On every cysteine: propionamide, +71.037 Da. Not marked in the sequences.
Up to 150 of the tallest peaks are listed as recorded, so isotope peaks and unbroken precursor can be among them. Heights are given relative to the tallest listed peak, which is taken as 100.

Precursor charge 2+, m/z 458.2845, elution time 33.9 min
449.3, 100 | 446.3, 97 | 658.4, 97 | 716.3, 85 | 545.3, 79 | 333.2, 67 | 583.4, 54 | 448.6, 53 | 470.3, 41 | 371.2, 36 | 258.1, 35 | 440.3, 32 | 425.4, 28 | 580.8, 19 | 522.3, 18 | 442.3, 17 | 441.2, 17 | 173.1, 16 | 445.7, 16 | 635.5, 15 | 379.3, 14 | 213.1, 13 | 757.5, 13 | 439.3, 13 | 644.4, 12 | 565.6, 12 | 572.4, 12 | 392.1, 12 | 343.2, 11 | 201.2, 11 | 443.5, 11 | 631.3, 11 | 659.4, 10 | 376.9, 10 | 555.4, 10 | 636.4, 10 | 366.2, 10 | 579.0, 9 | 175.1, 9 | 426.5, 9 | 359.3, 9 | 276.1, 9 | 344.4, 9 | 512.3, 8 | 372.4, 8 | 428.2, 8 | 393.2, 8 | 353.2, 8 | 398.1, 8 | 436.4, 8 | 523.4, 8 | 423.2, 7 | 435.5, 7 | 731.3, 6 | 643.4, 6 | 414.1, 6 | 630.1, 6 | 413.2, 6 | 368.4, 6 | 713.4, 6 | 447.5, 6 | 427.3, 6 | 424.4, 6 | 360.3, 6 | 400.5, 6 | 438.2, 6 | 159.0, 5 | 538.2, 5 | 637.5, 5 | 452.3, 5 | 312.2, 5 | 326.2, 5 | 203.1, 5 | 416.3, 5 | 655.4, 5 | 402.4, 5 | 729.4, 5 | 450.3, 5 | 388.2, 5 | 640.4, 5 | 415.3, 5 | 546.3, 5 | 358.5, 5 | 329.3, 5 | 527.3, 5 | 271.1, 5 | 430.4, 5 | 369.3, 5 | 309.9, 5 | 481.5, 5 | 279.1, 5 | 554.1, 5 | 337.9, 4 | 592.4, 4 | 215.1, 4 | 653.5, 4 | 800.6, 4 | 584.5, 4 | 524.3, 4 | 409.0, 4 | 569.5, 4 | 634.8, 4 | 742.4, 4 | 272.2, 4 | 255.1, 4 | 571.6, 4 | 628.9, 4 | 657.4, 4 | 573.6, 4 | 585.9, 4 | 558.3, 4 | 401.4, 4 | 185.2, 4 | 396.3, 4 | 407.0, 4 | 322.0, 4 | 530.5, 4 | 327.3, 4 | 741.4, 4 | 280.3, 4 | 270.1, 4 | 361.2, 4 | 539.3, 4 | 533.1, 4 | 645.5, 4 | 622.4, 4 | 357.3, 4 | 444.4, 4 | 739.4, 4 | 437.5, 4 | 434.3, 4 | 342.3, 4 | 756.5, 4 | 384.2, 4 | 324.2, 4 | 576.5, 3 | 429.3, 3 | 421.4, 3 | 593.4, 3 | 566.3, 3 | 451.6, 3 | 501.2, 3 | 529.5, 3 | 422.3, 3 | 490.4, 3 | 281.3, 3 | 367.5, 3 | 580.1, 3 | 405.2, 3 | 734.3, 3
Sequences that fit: {"TGVLVIGTR": 0.99}
PTMs: none; Theoretical neutral mass: 914.5549 Da; Mass error: -0.5 ppm; Bonds covered: 7 of 8; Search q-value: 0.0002; Precursor neutral mass: 914.554 Da; Order taken from the database: T1-G2
Explained peaks: 175.1: y1, 258.1: b3, 276.1: y2, 333.2: y3, 343.2: a4, 353.2: b4-H2O, 371.2: b4, 372.4: b4 13C, 379.3: y7^2, 428.2: y4-H2O, 442.3: a5, 446.3: y4, 447.5: y4 13C, 449.3: prec-H2O^2, 452.3: b5-H2O, 470.3: b5, 527.3: y5-H2O, 545.3: y5, 546.3: y5 13C, 555.4: a6, 583.4: b6, 584.5: b6 13C, 622.4: b7-H2O, 658.4: y6, 659.4: y6 13C, 739.4: y7-H2O, 741.4: b8, 757.5: y7

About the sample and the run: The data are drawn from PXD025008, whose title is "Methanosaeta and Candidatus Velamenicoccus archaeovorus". Sample details: run type: fraction series; organism: Methanosaeta and Candidatus Velamenicoccus archaeovorus (enrichment culture); material: cells; medium: methanogenic medium with limonene as carbon source; extract: 10 000 S pellet (10kS cells); fraction: gel slice 02. Digested with trypsin. MS/MS on LTQ Orbitrap Velos, fragmentation by CID. Expect fragment mass errors of up to 0.5 m/z.